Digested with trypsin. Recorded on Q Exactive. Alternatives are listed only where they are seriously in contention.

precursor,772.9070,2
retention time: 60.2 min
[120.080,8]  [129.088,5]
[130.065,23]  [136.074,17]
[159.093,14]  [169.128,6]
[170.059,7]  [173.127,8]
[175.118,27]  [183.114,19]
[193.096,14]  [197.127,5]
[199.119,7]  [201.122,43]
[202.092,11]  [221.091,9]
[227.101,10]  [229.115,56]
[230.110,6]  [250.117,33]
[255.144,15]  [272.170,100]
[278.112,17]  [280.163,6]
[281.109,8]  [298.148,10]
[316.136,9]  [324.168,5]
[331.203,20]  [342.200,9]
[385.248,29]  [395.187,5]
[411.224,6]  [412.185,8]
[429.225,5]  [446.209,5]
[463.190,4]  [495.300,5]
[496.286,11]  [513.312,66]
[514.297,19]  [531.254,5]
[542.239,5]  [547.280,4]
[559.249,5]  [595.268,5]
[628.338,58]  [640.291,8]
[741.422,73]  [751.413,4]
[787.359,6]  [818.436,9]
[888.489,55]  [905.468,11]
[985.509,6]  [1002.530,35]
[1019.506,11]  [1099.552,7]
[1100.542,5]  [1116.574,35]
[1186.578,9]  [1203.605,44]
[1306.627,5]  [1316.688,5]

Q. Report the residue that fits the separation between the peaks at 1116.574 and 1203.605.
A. It works out to 87.031, which fits serine (S) (residue mass 87.032).

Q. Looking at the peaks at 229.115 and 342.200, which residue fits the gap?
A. Gap 113.085: leucine or isoleucine (L/I), residue mass 113.084.

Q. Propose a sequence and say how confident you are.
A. LDLSNNFLDQLPR
Confidence: 99%

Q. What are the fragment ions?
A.
- 120.080: Imm-F
- 175.118: y1
- 201.122: a2
- 229.115: b2
- 255.144: y2-17
- 272.170: y2
- 342.200: b3
- 411.224: b4-18
- 463.190: internal SNNF
- 495.300: y4-18
- 496.286: y4-17
- 513.312: y4
- 628.338: y5
- 640.291: b6-17
- 741.422: y6
- 787.359: b7-17
- 888.489: y7
- 985.509: y8-17
- 1002.530: y8
- 1099.552: y9-17
- 1116.574: y9
- 1186.578: y10-17
- 1203.605: y10
- 1316.688: y11